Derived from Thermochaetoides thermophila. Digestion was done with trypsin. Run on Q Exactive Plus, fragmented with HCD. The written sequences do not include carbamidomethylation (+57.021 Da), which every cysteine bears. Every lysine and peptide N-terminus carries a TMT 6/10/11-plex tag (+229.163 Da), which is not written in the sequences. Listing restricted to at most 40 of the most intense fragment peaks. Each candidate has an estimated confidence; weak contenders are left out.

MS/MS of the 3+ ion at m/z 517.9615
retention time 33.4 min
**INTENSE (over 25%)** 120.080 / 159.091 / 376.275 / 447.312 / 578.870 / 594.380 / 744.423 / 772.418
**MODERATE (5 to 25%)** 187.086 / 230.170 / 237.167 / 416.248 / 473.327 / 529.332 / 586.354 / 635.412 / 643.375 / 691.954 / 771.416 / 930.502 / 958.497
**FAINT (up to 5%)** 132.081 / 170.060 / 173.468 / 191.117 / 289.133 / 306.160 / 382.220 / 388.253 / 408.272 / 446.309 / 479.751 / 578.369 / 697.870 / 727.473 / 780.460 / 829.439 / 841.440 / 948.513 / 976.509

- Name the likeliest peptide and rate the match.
  WLGGEWFAK
Assignment confidence: 99%

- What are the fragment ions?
  120.080 (immonium F), 159.091 (immonium W), 230.170 (cleaved tag), 376.275 (y1), 382.220 (y4-NH3²⁺), 388.253 (a1), 416.248 (b1), 447.312 (y2), 529.332 (b2), 586.354 (b3), 594.380 (y3), 643.375 (b4), 744.423 (a5), 772.418 (b5), 780.460 (y4), 930.502 (a6), 948.513 (y6-H2O), 958.497 (b6)

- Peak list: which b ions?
  b1, b2, b3, b4, b5 and b6.

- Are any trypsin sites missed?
  Missed cleavages: none.

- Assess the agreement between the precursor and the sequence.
  The mass error is -1.6 ppm, as the calculated m/z is 517.9623.